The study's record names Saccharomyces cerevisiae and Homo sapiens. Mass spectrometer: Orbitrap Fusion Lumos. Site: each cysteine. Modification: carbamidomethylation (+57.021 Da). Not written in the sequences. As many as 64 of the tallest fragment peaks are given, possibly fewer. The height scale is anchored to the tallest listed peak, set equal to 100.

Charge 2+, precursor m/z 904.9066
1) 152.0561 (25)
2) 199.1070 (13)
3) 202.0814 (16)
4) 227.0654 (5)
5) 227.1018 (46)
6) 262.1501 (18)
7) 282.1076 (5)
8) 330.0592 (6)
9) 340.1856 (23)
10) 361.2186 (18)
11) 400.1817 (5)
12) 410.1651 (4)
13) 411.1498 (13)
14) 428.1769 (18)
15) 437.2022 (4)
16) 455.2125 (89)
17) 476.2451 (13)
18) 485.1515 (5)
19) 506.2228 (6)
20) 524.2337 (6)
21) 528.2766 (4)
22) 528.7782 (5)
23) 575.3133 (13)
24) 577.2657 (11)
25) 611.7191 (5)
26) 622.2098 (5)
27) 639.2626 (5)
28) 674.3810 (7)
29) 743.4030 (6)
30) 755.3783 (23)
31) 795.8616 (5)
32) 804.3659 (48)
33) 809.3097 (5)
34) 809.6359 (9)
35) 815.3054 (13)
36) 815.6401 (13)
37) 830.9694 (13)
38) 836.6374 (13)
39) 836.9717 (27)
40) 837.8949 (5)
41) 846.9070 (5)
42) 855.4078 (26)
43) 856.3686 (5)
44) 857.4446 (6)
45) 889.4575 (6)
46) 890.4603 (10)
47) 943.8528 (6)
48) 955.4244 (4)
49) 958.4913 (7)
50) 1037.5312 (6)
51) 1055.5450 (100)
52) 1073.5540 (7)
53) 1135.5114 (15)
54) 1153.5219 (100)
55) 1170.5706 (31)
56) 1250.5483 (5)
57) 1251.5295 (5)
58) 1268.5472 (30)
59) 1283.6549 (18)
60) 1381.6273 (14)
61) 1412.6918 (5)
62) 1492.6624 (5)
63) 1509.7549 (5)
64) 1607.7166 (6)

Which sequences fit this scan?
SNPELDPTNS(+79.97)VVDVSR
Assignment confidence: 99%
Not ruled out: n/a

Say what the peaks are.
262.1501 -> y(2); 361.2186 -> y(3); 476.2451 -> y(4); 575.3133 -> y(5); 674.3810 -> y(6); 955.4244 -> y(8); 1153.5219 -> y(10); 577.2657 -> y(10)++; 1268.5472 -> y(11); 1381.6273 -> y(12); 1607.7166 -> y(14); 804.3659 -> y(14)++; 202.0814 -> b(2); 428.1769 -> b(4); 743.4030 -> y(7)-H3PO4; 857.4446 -> y(8)-H3PO4; 958.4913 -> y(9)-H3PO4; 1055.5450 -> y(10)-H3PO4; 1135.5114 -> y(10)-H2O; 528.2766 -> y(10)-H3PO4++; 1170.5706 -> y(11)-H3PO4; 1250.5483 -> y(11)-H2O; 1251.5295 -> y(11)-NH3; 1283.6549 -> y(12)-H3PO4; 1412.6918 -> y(13)-H3PO4; 1492.6624 -> y(13)-H2O; 1509.7549 -> y(14)-H3PO4; 755.3783 -> y(14)-H3PO4++; 282.1076 -> b(3)-NH3; 410.1651 -> b(4)-H2O; 411.1498 -> b(4)-NH3; 524.2337 -> b(5)-NH3; 639.2626 -> b(6)-NH3; 400.1817 -> a(4); 199.1070 -> internal PT; 227.1018 -> internal PE; 340.1856 -> internal PEL; 455.2125 -> internal PELD; 528.7782 -> y(10)-H3PO4++ 13C

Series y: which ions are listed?
y2, y3, y4, y5, y6, y8, y10, y11, y12 and y14.

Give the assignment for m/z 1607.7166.
Identity of m/z 1607.7166: y(14) - the last 14 residues (PELDPTNSVVDVSR), charge 1+.